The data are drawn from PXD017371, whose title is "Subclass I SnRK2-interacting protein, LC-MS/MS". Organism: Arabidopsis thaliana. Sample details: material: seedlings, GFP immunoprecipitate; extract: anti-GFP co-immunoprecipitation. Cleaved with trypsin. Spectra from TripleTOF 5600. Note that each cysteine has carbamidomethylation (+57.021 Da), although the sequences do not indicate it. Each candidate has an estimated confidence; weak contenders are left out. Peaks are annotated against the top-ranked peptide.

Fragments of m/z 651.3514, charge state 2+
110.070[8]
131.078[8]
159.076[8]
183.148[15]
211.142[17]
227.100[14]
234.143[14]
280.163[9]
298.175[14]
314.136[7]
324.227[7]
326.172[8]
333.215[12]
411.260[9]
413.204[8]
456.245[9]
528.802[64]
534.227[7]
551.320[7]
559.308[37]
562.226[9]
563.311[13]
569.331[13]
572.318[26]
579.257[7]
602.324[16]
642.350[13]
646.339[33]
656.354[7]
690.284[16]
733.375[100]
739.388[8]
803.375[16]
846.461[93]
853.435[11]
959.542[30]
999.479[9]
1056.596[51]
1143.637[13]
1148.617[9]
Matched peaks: 159.08 = b2, 234.14 = y2, 298.18 = internal SPL, 314.14 = internal SPE, 324.23 = internal PLL, 326.17 = internal PEV, 333.22 = y3, 411.26 = internal SPLL, 413.20 = internal SPEV, 456.25 = b5, 528.80 = y10(2+), 551.32 = b6-H2O, 559.31 = y5, 563.31 = y11-H2O(2+), 569.33 = b6, 572.32 = y11(2+), 642.35 = prec-H2O(2+), 646.34 = y6, 656.35 = b7, 733.38 = y7, 846.46 = y8, 959.54 = y9, 1056.60 = y10, 1143.64 = y11
Peptide call: SASPLLSSPEVSK
Reliability: confident, 99%
Modifications: none; Chemical formula: C56H96N14O21; Precursor mass error: +0.6 ppm; Bond coverage: 9 of 12; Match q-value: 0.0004